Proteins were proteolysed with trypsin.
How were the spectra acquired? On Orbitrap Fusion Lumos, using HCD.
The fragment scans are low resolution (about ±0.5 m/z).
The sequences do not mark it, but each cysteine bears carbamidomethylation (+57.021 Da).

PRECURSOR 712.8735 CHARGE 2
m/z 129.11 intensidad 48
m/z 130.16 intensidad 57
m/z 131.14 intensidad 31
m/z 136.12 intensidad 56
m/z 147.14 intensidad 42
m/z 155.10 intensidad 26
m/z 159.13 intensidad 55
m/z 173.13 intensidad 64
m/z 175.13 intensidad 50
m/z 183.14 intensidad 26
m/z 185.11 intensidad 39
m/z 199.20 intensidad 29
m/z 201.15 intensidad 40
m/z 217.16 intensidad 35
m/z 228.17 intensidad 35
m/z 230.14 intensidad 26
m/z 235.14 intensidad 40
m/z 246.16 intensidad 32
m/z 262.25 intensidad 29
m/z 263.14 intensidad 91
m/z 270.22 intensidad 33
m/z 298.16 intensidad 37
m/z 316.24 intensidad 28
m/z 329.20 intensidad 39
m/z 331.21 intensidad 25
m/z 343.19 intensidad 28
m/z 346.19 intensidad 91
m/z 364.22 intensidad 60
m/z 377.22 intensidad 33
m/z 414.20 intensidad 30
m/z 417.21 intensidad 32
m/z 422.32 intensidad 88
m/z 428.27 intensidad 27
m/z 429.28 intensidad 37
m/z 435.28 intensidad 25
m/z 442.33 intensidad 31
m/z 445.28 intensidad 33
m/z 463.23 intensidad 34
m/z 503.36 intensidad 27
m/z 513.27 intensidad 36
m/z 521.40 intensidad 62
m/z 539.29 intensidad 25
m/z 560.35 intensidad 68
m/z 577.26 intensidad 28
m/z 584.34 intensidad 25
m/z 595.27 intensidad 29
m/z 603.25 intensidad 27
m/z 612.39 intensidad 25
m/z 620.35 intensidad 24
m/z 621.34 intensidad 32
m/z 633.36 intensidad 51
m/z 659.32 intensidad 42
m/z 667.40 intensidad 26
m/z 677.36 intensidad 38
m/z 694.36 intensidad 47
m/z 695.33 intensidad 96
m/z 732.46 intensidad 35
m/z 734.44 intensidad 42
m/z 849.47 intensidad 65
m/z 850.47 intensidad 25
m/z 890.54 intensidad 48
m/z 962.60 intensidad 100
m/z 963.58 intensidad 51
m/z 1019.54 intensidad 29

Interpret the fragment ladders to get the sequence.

Converting the precursor at m/z 712.8735 (2+) to neutral mass gives 1423.732 Da.

In the y series, reading runs from the C-terminus and begins at water plus a proton (19.018):
y1 147.14: +128.12 = K/Q
y ion 422.32: +275.18 = perhaps C(+57.02) + D, or F + K/Q, or K/Q + M(+15.99) (order unknown)
y ion 521.40: +99.08 = V
y ion 620.35: +98.95 = V
y ion 734.44: +114.09 = N
y ion 849.47: +115.03 = D
y ion 962.60: +113.13 = L/I
From the final y ion to the full peptide (MH+): 462.14 = a stretch that the mass alone does not identify

Beginning at a proton (1.007), read the b ions from the N-terminus:
b2 263.14: +262.13 = perhaps D + F, or D + M(+15.99), or M + M, or V + Y (order unknown)
b3 364.22: +101.08 = T
b4 463.23: +99.01 = V

That gives <262.13>TVLDNVV<275.18>(K/Q); these steps do not settle the rest. L stands for leucine or isoleucine, which have the same mass.

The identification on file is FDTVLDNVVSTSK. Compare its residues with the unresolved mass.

262.13: FD, 262.095 by calculation
275.18: STS, 275.112 by calculation
Peptide mass: 1423.719 Da (calculated).

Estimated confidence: high, 99%
Assigned peaks: 962.60 [y(9)] | 346.19 [b(3)-H2O] | 263.14 [b(2)] | 422.32 [y(4)] | 849.47 [y(8)] | 521.40 [y(5)] | 364.22 [b(3)] | 963.58 [y(9) iso1] | 129.11 [y(1)-H2O] | 734.44 [y(7)] | 147.14 [y(1)] | 235.14 [a(2)] | 463.23 [b(4)] | 445.28 [b(4)-H2O] | 503.36 [y(5)-H2O] | 850.47 [y(8) iso1] | 435.28 [a(4)] | 620.35 [y(6)]